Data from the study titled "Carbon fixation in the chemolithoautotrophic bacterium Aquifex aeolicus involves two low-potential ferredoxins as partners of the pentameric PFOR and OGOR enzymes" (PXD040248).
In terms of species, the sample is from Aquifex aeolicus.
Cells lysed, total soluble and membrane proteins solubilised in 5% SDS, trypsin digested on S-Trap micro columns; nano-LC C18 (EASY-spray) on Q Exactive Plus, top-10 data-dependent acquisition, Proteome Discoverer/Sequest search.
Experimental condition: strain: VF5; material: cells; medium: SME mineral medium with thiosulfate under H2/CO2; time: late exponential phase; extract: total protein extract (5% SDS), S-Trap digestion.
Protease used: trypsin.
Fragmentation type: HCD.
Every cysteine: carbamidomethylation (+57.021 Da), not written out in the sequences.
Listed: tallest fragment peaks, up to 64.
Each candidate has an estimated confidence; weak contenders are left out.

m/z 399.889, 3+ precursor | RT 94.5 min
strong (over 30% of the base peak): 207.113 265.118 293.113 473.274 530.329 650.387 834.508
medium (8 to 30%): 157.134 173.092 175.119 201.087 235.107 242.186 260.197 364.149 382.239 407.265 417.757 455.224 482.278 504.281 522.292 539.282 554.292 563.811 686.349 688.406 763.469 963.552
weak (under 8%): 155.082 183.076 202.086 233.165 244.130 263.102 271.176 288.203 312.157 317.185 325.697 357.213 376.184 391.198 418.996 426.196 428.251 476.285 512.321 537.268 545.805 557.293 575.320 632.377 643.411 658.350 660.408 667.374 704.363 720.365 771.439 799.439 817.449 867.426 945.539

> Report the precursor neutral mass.
Neutral mass: 1196.645 Da; formula: (m/z − 1.00728) × 3.

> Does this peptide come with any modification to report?
None to report.

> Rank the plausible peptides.
AYEALKDFIK [confident]

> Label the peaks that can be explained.
* 173.092 = internal EA-CO
* 183.076 = internal EA-H2O
* 201.087 = internal EA
* 207.113 = a2
* 235.107 = b2
* 242.186 = y2-H2O
* 244.130 = internal KD
* 260.197 = y2
* 263.102 = internal DF
* 265.118 = internal YE-CO
* 293.113 = internal YE
* 317.185 = y5-NH3²⁺
* 325.697 = y5²⁺
* 357.213 = internal LKD
* 364.149 = b3
* 376.184 = internal DFI
* 382.239 = y6²⁺
* 391.198 = internal KDF
* 407.265 = y3
* 417.757 = y7²⁺
* 428.251 = internal ALKD
* 473.274 = y8-H2O²⁺
* 482.278 = y8²⁺
* 504.281 = y4-H2O
* 522.292 = y4
* 563.811 = y9²⁺
* 632.377 = y5-H2O
* 650.387 = y5
* 658.350 = b6-H2O
* 763.469 = y6
* 834.508 = y7
* 945.539 = y8-H2O
* 963.552 = y8

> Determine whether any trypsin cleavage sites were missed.
The sequence shows 1: after K6.